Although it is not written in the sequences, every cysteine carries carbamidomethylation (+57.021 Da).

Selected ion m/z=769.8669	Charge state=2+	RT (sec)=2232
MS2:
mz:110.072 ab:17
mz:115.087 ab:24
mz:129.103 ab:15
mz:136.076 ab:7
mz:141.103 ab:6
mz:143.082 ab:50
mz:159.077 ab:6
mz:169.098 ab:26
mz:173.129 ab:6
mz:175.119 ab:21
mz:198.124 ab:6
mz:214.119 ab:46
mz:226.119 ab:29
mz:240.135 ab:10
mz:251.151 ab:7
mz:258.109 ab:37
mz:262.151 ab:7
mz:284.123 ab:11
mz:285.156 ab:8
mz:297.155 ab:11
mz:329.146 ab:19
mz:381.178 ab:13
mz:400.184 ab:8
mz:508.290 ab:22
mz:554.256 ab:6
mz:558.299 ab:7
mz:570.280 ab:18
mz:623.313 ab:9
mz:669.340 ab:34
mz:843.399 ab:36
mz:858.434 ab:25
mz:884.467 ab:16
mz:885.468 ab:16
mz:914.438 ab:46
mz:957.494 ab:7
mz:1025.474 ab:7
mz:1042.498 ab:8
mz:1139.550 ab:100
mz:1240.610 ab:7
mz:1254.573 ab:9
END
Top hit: AAAADPQAGYDFVSR
Certainty: 0.99
Elemental formula: C67H99N19O23
Theoretical neutral mass: 1537.7161 Da
Precursor mass error: +2.0 ppm
Bonds covered: 11 of 14
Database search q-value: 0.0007
Annotated peaks: [(115.087, "a2"), (136.076, "Y immonium"), (143.082, "b2"), (175.119, "y1"), (198.124, "int PQ-CO"), (214.119, "b3"), (226.119, "int PQ"), (258.109, "int AAD"), (262.151, "y2"), (284.123, "int ADP"), (285.156, "b4"), (297.155, "int PQA"), (329.146, "int AAAD"), (400.184, "b5"), (508.290, "y4"), (570.280, "y10²⁺"), (623.313, "y5"), (843.399, "y7"), (914.438, "y8"), (1025.474, "y9-NH3"), (1042.498, "y9"), (1139.550, "y10"), (1254.573, "y11")]

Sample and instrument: The sample derives from Streptomyces peucetius subsp. caesius. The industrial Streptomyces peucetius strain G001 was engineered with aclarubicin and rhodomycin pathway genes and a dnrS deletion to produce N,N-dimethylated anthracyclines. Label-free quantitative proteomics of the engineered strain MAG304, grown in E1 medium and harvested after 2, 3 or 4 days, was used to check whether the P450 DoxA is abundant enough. Proteins were proteolysed with trypsin. Spectra from Q Exactive HF, fragmentation method HCD.